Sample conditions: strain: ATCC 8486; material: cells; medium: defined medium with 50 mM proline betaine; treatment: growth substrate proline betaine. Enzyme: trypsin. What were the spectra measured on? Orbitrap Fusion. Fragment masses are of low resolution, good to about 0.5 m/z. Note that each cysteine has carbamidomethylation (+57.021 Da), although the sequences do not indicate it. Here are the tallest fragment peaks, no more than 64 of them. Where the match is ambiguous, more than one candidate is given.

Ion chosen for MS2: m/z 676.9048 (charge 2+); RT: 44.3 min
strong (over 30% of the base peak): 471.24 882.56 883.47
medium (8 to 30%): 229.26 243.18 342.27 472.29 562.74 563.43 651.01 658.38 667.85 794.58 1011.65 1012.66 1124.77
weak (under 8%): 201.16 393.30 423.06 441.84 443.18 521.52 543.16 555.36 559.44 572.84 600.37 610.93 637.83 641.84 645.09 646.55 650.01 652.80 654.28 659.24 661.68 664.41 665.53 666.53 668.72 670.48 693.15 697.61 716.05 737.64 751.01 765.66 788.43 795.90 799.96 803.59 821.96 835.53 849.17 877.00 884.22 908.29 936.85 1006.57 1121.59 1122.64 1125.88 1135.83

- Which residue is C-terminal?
  K (lysine).

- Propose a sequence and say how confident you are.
  DLLEPILDLLAK, near certain

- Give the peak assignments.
  882.56 (y8), 883.47 (y8+i), 471.24 (b4), 667.85 (p-18^2), 1011.65 (y9), 342.27 (b3), 794.58 (b7), 1012.66 (y9+i), 229.26 (b2), 1124.77 (y10), 562.74 (y10^2), 472.29 (b4+i), 1135.83 (b10), 559.44 (y5), 1125.88 (y10+i)